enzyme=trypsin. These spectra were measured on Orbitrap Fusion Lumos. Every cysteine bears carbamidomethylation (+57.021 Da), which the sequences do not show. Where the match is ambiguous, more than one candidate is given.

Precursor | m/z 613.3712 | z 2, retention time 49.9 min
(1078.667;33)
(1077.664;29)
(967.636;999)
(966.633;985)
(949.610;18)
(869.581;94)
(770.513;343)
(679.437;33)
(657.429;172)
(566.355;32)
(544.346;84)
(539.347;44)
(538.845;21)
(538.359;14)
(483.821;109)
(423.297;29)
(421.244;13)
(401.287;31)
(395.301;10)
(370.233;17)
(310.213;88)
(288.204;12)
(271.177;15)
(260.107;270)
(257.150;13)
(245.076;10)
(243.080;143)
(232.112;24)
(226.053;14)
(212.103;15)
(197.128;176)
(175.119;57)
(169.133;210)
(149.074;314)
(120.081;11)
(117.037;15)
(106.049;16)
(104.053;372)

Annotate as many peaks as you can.
175.12: y1, 288.20: y2, 401.29: y3, 544.35: y4, 657.43: y5, 770.51: y6, 869.58: y7, 966.63: y8, 483.82: y8++, 260.11: b2, 271.18: y2-NH3, 949.61: y8-NH3, 1077.66: y9-NH3, 538.85: y9-H2O++, 243.08: b2-NH3, 232.11: a2, 169.13: internal-PV-CO, 197.13: internal-PV, 257.15: internal-LE(+14.02), 310.21: internal-PVL, 370.23: internal-LLE(+14.02), 423.30: internal-PVLL, 566.36: internal-PVLLE(+14.02), 679.44: internal-PVLLE(+14.02)I, 104.05: M immonium, 967.64: y8 isotope, 1078.67: y9-NH3 isotope

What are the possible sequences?
MQPVLLE(+14.02)IIR, very likely

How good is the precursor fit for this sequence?
By calculation the m/z is 613.3705, which means an error of +1.2 ppm.

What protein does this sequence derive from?
Uncharacterized protein (CLI71_05810, A0A2A6EFX6), residues 144 to 153.

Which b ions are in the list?
b2.